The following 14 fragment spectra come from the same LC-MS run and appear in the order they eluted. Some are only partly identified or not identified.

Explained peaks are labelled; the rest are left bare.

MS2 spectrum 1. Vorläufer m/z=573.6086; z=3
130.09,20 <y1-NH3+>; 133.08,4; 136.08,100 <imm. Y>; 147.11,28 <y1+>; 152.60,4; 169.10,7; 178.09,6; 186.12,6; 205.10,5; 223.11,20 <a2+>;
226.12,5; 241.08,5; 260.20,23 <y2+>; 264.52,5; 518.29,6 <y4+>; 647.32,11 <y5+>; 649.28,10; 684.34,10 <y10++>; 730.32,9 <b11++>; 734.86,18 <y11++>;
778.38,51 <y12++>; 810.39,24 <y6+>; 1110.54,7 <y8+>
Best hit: YSTKEDK(+57.02)YEEEIK, 30%; else YSTKED(+57.02)KYEEEIK, 20%; else YSTKE(+57.02)DKYEEEIK, 15%; else YSTK(+57.02)EDKYEEEIK, 15%; else none of these, 20%
Precursor neutral mass: 1717.804 Da

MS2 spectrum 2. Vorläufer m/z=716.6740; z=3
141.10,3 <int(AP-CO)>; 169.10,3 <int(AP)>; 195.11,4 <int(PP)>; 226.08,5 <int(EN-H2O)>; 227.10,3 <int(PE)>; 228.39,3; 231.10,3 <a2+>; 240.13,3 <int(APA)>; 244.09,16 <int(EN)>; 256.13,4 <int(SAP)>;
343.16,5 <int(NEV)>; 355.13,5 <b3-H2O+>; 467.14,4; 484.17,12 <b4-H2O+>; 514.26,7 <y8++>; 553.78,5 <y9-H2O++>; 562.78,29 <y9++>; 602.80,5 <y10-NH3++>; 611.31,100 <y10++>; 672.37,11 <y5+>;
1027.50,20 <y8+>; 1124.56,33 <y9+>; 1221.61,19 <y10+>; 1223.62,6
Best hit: EENEVSAPAPPPEEPNK(+57.02)EK, 20%; else EENEVSAPAPPPEEPNKE(+57.02)K, 15%; else none of these, 65%
Precursor neutral mass: 2147.000 Da

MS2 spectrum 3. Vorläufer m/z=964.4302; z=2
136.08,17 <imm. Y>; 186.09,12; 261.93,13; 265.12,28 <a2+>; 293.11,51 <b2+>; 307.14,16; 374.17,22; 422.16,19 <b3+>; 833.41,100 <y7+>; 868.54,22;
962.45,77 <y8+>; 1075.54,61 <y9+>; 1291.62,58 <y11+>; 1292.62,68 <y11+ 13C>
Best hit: YEESQSELESSQK(+27.99)EAR, 35%; else none of these, 65%
Precursor neutral mass: 1926.846 Da

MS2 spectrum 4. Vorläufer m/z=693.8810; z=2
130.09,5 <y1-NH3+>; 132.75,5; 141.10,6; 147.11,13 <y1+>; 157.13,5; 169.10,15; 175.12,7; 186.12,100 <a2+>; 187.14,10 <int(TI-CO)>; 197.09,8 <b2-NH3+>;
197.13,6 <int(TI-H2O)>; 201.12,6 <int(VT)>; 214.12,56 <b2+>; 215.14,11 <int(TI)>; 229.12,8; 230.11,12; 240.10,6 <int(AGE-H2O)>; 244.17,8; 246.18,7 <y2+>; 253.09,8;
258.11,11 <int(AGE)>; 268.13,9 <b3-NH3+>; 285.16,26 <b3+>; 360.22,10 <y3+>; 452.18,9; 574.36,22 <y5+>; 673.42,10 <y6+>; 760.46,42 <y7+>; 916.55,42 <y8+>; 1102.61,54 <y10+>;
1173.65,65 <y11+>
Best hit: NVAGEK(+27.99)SVTINVK, 90%
Modifications: formylation on K6
Chemical formula: C59H103N17O21
Matched intensity: 86%
Precursor neutral mass: 1385.747 Da

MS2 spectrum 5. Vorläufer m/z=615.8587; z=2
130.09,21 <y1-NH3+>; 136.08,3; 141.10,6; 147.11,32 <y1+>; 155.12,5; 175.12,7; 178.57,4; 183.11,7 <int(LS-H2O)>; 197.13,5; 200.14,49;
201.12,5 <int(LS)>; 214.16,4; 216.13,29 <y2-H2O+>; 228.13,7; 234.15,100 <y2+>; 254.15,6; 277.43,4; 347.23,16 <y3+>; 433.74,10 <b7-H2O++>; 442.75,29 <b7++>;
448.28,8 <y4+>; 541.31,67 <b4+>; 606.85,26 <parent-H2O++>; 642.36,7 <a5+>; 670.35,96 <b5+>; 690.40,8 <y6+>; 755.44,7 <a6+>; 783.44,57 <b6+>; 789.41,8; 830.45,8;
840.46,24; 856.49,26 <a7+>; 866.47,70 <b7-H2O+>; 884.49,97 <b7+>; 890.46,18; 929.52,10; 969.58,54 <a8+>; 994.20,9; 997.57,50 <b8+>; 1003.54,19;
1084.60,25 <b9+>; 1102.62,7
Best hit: (+57.02)-RVLDELTLSK, 65%; else none of these, 35%
Precursor neutral mass: 1229.703 Da

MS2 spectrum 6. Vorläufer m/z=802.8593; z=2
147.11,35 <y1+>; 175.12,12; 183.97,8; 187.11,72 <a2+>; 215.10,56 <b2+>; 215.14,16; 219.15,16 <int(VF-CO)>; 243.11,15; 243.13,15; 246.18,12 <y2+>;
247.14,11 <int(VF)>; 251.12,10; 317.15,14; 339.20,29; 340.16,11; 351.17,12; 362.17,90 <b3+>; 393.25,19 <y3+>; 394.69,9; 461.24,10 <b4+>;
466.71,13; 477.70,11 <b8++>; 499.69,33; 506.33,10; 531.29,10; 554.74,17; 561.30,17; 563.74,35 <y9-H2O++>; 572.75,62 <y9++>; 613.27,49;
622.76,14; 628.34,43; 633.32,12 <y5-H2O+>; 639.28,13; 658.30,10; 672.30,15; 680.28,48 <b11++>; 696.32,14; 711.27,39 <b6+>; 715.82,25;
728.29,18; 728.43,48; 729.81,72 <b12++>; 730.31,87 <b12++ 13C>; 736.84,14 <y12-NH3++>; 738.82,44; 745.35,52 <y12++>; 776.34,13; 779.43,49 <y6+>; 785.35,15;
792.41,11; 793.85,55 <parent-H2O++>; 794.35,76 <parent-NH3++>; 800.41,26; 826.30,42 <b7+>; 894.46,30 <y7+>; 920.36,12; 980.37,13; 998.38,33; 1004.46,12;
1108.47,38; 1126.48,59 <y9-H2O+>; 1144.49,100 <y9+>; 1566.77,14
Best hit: DVFVPDDKEEFVK, carrying a calcium ion in place of two protons (+37.947 Da) at an undetermined site, 90%
Precursor neutral mass: 1603.704 Da

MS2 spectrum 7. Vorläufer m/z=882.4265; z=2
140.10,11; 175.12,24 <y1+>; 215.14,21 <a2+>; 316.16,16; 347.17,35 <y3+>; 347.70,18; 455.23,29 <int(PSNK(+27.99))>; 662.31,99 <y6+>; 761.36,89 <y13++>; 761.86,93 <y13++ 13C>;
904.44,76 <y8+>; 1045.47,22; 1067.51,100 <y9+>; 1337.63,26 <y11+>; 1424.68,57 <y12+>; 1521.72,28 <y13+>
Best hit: LEPSNK(+27.99)YEISIDGDR, 90%
Modifications: formylation on K6
Chemical formula: C75H118N20O29
Matched intensity: 91%
Precursor neutral mass: 1762.838 Da

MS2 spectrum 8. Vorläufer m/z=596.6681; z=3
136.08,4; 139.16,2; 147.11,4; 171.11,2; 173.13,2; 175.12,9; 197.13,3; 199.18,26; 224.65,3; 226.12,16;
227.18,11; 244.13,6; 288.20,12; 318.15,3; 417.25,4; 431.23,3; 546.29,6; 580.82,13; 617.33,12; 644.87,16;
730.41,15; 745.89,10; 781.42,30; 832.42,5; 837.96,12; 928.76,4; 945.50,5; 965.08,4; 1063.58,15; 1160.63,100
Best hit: no confident match
Precursor neutral mass: 1786.982 Da

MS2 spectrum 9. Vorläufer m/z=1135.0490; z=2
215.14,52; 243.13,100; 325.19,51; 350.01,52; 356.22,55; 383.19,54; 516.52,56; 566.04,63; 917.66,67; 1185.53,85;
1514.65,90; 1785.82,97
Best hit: no reliable match
Precursor neutral mass: 2268.083 Da

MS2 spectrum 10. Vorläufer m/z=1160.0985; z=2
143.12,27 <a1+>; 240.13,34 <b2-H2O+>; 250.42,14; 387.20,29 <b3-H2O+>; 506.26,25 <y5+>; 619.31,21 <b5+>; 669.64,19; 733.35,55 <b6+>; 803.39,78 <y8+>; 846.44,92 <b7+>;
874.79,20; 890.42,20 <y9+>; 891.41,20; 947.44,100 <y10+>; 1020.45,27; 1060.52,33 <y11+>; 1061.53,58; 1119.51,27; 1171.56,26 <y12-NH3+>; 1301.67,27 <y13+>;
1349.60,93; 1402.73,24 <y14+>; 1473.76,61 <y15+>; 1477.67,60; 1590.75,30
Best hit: (+57.02)-ISFVDNIATLQLGSPEASQSGK, 40%; else none of these, 60%
Precursor neutral mass: 2318.182 Da

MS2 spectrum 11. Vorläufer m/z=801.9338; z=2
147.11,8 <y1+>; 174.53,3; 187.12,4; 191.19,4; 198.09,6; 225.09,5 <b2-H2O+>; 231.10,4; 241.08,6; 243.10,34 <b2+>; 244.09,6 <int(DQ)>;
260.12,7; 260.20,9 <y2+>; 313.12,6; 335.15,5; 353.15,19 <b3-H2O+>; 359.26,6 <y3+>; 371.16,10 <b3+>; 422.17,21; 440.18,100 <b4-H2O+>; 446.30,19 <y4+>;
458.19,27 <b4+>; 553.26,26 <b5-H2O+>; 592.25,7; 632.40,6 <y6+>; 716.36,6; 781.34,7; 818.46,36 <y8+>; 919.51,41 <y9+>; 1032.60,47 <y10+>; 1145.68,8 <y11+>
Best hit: (+27.99)-VDQSILTGESVSVIK, 85%; else none of these, 15%
Modifications: formylation on the N-terminus
Chemical formula: C69H119N17O26
Matched intensity: 83%
Precursor neutral mass: 1601.853 Da

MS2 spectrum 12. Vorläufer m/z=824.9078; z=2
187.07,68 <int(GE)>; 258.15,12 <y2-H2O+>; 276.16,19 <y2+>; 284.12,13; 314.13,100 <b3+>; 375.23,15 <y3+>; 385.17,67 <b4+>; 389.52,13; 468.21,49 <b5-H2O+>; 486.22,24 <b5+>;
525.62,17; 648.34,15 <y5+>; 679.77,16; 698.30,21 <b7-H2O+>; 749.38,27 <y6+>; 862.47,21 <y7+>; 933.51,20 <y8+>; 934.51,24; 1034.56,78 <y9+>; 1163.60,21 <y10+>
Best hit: (+27.99)-VGEATETALTC(+57.02)LVEK, 90%
Modifications: formylation on the N-terminus and carbamidomethylation on C11
Chemical formula: C69H117N17O27S
Matched intensity: 87%
Precursor neutral mass: 1647.801 Da

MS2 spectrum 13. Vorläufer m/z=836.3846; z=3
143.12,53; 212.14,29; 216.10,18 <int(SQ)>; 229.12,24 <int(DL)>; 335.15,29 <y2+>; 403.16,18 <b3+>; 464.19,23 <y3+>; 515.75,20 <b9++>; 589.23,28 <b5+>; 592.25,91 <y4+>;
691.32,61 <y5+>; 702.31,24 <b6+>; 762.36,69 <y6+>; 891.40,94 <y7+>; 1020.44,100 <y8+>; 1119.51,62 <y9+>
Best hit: K(+27.99)MDADLSQLQTEVEEAVQEC(+57.02)R, 50%; else (+27.99)-KMDADLSQLQTEVEEAVQEC(+57.02)R, 35%
Precursor neutral mass: 2506.132 Da

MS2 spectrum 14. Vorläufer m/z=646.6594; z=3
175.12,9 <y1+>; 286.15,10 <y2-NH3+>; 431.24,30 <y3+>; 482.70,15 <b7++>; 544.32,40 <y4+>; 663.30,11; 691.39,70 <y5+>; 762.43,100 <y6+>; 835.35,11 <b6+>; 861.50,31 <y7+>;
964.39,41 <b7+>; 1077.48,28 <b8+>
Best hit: (+57.02)-DEKEFEELVAFIQQR, 50%; else none of these, 50%
Precursor neutral mass: 1936.956 Da

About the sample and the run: The sample under study is from Mus musculus. The sample: material: soleus muscle fiber sarcoplasm, laser-microdissected; extract: tryptic digest. enzyme=trypsin. The data come from Q Exactive.